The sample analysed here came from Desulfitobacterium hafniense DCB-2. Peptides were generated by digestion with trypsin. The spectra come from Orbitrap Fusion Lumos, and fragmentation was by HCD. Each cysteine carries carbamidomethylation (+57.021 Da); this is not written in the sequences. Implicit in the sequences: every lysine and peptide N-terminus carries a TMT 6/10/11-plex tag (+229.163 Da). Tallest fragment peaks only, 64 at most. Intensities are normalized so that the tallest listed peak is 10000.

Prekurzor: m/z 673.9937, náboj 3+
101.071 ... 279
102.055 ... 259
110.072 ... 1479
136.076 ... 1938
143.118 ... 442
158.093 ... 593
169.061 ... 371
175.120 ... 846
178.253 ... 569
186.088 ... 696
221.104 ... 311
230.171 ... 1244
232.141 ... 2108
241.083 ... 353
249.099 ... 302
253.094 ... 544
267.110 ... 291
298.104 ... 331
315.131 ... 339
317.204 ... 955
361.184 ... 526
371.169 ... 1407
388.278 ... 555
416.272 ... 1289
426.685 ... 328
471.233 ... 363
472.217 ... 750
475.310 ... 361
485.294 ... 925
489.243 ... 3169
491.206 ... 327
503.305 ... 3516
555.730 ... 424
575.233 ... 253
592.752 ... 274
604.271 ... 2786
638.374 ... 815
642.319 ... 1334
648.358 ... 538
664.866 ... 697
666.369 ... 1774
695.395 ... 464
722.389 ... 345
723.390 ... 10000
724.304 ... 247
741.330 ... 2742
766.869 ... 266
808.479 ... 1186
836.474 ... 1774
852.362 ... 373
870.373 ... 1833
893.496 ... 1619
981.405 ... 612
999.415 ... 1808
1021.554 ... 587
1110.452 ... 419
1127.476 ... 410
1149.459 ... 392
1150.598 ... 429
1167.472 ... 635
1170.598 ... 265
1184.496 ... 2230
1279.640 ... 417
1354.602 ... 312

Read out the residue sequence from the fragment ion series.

The precursor m/z of 673.9937 at charge 3+ translates to a neutral mass of 2018.959 Da.

Reading the y ions from the C-terminus, with water plus a proton (19.018) as the start:
y1 175.120: +156.102 = R
y2 232.141: +57.021 = G
y3 361.184: +129.043 = E
y4 489.243: +128.059 = Q
y5 604.271: +115.028 = D
y6 741.330: +137.059 = H
y7 870.373: +129.043 = E
y8 999.415: +129.042 = E
y9 1127.476: +128.061 = Q
y10 1184.496: +57.020 = G
y12 1354.602: +170.106 = a gap, perhaps A + V, or G + L/I
Gap from the last y ion to MH+: 665.36 = an open gap

With a proton (1.007) as the starting point, the b ladder from the N-terminus reads:
b1 317.204: +316.197 = S with the terminal +229.16
b2 416.272: +99.068 = V
b3 503.305: +87.033 = S
b4 666.369: +163.064 = Y
b5 723.390: +57.021 = G
b6 836.474: +113.084 = L/I
b7 893.496: +57.022 = G
b8 1021.554: +128.058 = Q
b9 1150.598: +129.044 = E
b10 1279.640: +129.042 = E

The peptide assignment is SVSYGIGQEEHDQEGR, for which the calculated mass is 2018.950 Da. Caveat: nothing in these steps tells L from I.

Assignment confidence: 99%
Annotated peaks: immonium Q = 101.071, immonium E = 102.055, immonium H = 110.072, immonium Y = 136.076, y1-17 = 158.093, y1 = 175.120, int. GQ = 186.088, tag ion = 230.171, y2 = 232.141, int. EH-18 = 249.099, int. HD = 253.094, int. EH = 267.110, int. GQE = 315.131, b1 = 317.204, y3 = 361.184, y6(2+) = 371.169, a2 = 388.278, b2 = 416.272, y7-18(2+) = 426.685, y4-18 = 471.233, y4-17 = 472.217, a3 = 475.310, b3-18 = 485.294, y4 = 489.243, y8-18(2+) = 491.206, b3 = 503.305, y9-17(2+) = 555.730, y10(2+) = 592.752, y5 = 604.271, a4 = 638.374, b4-18 = 648.358, b4 = 666.369, a5 = 695.395, b5 = 723.390, y6-17 = 724.304, y6 = 741.330, a6 = 808.479, b6 = 836.474, y7-18 = 852.362, y7 = 870.373, b7 = 893.496, y8-18 = 981.405, y8 = 999.415, b8 = 1021.554, y9-17 = 1110.452, y9 = 1127.476, b9 = 1150.598, y10-17 = 1167.472, y10 = 1184.496, b10 = 1279.640, y12 = 1354.602